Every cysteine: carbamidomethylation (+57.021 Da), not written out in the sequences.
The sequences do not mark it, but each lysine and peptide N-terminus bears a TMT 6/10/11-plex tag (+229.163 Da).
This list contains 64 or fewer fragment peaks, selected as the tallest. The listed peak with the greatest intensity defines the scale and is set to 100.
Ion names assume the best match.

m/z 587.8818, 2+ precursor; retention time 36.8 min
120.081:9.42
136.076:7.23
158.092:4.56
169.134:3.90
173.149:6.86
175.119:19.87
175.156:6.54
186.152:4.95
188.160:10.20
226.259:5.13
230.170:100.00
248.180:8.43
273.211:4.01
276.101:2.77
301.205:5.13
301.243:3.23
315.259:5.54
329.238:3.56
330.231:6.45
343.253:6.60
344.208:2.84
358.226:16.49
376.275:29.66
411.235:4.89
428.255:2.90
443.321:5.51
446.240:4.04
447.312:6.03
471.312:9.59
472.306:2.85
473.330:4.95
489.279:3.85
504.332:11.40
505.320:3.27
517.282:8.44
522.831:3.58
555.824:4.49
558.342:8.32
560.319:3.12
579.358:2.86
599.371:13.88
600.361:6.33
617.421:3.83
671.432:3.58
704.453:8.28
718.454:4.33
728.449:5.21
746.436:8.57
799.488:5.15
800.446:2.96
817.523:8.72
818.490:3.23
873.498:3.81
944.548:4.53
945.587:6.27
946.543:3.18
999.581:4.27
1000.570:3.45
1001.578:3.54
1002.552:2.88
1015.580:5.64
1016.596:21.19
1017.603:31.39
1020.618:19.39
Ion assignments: {"y_1+": 376.275, "y_2+": 447.312, "y_3+": 504.332, "y_4+": 617.421, "y_5+": 704.453, "y_6+": 817.523, "b_1+": 358.226, "b_2+": 471.312, "b_3+": 558.342, "b_4+": 671.432, "b_5+": 728.449, "b_6+": 799.488, "a_1+": 330.231, "a_2+": 443.321, "p-NH3++": 579.358, "intact tag": 230.170}
Top candidate: QLSLGAK
Confidence: 0.98
Runners-up: none close
Modified residues: only the fixed ones | Theoretical neutral mass: 1173.7487 Da | Intensity explained: 42% | Bond coverage: 6 of 6 | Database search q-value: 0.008 | Protein match: Transmembrane protein with metallophosphoesterase domain (TMPPE, Q6ZT21) | Residues: 6-12 | Taxon: Homo sapiens | Precursor neutral mass: 1173.749 Da | Residues whose order the peaks leave open: none

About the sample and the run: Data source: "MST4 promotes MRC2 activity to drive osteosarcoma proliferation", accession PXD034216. The origin of the sample is Homo sapiens. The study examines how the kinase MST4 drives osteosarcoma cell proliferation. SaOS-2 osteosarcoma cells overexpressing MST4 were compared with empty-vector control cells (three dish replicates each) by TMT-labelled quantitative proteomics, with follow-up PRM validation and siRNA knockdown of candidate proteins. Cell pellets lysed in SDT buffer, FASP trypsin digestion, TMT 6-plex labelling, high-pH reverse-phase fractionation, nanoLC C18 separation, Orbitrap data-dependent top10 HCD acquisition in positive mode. Conditions of this sample: strain: SaOS-2; material: osteosarcoma cells; tmt mix: MST4 overexpression and empty vector control, three replicates each. Proteolysis was carried out with trypsin. The fragmentation method was HCD, and the measurements were made on Orbitrap Fusion.